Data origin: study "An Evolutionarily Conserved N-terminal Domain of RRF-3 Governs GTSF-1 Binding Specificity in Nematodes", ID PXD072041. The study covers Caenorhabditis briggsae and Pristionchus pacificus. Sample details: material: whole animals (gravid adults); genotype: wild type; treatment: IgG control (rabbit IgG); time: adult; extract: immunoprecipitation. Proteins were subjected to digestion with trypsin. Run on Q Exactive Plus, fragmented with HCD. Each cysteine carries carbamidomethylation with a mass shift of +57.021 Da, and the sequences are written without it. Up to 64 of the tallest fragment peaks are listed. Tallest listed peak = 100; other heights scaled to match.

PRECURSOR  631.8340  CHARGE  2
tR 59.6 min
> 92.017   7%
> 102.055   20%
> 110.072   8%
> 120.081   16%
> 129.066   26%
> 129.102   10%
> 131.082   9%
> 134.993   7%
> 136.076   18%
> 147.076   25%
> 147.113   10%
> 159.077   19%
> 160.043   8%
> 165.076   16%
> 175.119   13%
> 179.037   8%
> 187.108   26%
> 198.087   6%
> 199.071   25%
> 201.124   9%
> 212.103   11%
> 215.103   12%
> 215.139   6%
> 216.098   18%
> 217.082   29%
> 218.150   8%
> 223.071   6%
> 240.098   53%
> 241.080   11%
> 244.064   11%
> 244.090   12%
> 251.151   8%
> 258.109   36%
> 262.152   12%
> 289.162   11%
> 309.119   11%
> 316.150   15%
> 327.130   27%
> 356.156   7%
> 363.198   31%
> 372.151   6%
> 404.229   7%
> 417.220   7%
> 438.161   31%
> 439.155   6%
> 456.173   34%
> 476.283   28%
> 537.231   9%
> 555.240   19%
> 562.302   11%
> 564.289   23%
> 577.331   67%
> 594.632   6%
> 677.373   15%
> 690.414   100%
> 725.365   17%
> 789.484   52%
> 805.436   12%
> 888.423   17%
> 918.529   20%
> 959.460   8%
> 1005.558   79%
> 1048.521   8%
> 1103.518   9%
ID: EQSEVLTLTSR
Reliability: very high, 99%
PTMs: none
Elemental formula: C52H91N15O21
Monoisotopic mass: 1261.6514 Da
Explained intensity: 58%
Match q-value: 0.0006
Protein: ornithine aminotransferase (WBGene00104741, A0A2A6BAX0)
Location: 361-371
Taxon: Pristionchus pacificus
Observed mass: 1261.653 Da
Fragment ions: 690.414 is y6, 1005.558 is y9, 577.331 is y5, 240.098 is b2-H2O, 789.484 is y7, 258.109 is b2, 456.173 is b4-H2O, 363.198 is y3, 217.082 is int. SE, 476.283 is y4, 327.130 is b3-H2O, 199.071 is int. SE-H2O, 102.055 is a1, 918.529 is y8, 555.240 is b5-H2O, 216.098 is int. QS, 316.150 is int. SEV, 175.119 is y1, 262.152 is y2, 241.080 is b2-NH3, 215.139 is int. LT, 198.087 is int. QS-H2O
Likely interfering peptide: DVNEQIFQGGR, 2+, precursor 631.81. Ions: 215.103 is b2, 289.162 is y3, 417.220 is y4, 564.289 is y5, 677.373 is y6, 805.436 is y7, 1048.521 is y9